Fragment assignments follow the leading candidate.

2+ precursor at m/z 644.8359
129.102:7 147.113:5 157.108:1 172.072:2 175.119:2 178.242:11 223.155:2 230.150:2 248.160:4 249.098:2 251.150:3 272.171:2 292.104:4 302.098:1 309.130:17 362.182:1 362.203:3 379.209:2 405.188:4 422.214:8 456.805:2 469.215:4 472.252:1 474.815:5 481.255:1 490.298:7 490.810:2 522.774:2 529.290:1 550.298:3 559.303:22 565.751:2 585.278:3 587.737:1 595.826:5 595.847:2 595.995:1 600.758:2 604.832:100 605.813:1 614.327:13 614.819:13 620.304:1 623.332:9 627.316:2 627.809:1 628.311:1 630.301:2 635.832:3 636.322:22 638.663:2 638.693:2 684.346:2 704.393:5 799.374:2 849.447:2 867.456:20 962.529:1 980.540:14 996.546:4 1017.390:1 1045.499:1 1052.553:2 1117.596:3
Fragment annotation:
147.11 → y1
248.16 → y2
362.20 → y3
490.30 → y4
704.39 → y6
867.46 → y7
980.54 → y8
1117.60 → y9
559.30 → y9++
172.07 → b1
309.13 → b2
422.21 → b3
585.28 → b4
684.35 → b5
799.37 → b6
129.10 → y1-H2O
230.15 → y2-H2O
849.45 → y7-H2O
962.53 → y8-H2O
550.30 → y9-H2O++
292.10 → b2-NH3
405.19 → b3-NH3
635.83 → p-H2O++
636.32 → p-NH3++
223.16 → internal HL-CO
251.15 → internal HL
Best match: (+43.01)-QHLYVDKNTK 90%
PTMs: carbamylation on the N-terminus
Formula: C56H89N17O18
Precursor mass error: +0.1 ppm
Explained intensity: 45%
From protein: Succinate--CoA ligase [ADP/GDP-forming] subunit alpha, mitochondrial (SUCLG1, P53597)
Protein positions: 48-57
Stretches of unproven order: none

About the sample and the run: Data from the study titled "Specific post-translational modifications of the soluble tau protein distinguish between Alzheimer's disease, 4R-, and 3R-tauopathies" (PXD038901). The biological source of the sample is Homo sapiens. Recorded for this sample: material: post mortem brain cortex. Digestion protease: trypsin. Fragment spectra were generated by HCD and measured on Orbitrap Fusion Lumos.